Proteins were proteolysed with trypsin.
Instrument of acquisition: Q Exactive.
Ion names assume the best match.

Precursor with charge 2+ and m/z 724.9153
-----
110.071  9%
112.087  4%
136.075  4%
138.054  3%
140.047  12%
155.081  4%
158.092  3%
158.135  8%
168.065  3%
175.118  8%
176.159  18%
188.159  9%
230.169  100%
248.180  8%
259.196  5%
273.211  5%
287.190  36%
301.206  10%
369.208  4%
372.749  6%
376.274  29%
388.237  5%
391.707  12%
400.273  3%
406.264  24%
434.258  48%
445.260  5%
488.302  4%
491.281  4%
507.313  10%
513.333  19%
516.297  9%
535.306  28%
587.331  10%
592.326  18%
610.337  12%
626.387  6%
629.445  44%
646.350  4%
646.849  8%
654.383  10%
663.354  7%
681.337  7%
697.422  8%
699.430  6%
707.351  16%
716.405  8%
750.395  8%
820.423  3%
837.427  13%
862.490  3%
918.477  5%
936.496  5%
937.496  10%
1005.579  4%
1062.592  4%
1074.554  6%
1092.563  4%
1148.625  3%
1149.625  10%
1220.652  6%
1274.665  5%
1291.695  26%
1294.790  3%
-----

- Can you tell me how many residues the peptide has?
  A total of 10 residues.

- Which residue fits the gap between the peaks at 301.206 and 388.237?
  The match is serine (S): gap 87.031, residue mass 87.032.

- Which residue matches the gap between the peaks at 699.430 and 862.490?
  The gap comes to 163.060. The residue that fits is tyrosine (Y), residue mass 163.063.

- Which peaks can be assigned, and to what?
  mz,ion
110.071,immonium H
136.075,immonium Y
230.169,tag ion
273.211,a1
301.206,b1
376.274,y1
388.237,b2
445.260,b3
488.302,a4
513.333,y2
516.297,b4
587.331,b5
699.430,y4
716.405,precursor-NH3^2
750.395,b6
837.427,b7
862.490,y5
918.477,b8-H2O
936.496,b8
1148.625,y9

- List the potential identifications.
  * (+229.16)-ASGAAYSVHK(+229.16), 99%

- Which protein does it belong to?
  Drebrin-like protein (NEMVEDRAFT_v1g137751, A7SYD1), residues 89 to 98; the same sequence is also encoded elsewhere (other genes: 1).

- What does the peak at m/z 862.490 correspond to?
  What appears at m/z 862.490 is y5, namely the last 5 residues (YSVHK), charge 1+.

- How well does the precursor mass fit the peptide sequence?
  m/z calculated: 724.9167. Resulting error: -2.0 ppm.